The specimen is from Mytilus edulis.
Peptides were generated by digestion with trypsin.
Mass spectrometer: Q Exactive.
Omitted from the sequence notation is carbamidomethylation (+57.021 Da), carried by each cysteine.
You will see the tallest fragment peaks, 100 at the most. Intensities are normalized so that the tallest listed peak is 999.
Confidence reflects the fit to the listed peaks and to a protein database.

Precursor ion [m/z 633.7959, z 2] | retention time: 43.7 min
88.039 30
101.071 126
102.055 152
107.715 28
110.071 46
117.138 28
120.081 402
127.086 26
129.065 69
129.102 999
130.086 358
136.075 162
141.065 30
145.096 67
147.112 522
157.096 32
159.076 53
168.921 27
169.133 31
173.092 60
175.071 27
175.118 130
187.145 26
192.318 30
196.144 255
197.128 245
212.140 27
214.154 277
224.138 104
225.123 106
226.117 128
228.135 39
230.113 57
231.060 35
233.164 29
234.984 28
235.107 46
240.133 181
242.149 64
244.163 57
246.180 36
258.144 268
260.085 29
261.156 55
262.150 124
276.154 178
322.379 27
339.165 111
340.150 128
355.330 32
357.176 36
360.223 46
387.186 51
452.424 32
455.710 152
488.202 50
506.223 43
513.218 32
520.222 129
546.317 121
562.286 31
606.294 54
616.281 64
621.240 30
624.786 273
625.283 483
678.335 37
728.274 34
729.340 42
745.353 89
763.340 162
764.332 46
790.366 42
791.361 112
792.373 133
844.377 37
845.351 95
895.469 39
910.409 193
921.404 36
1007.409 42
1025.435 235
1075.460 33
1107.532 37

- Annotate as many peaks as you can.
  147.112 y1, 276.154 y2, 520.222 y4, 763.340 y6, 910.409 y7, 455.710 y7++, 1025.435 y8, 513.218 y8++, 242.149 b2, 357.176 b3, 129.102 y1-H2O, 130.086 y1-NH3, 258.144 y2-H2O, 387.186 y3-H2O, 224.138 b2-H2O, 225.123 b2-NH3, 339.165 b3-H2O, 340.150 b3-NH3, 844.377 b7-H2O, 101.071 a1, 214.154 a2, 624.786 precursor-H2O++, 625.283 precursor-NH3++, 231.060 internal DD, 506.223 internal DFKD, 88.039 imm(D), 102.055 imm(E), 120.081 imm(F)

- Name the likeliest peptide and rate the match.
  QLDFKDDEEK
Match probability: 0.99

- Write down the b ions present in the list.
  b2 and b3.

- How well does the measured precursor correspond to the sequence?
  -0.2 ppm, based on a calculated m/z of 633.7961.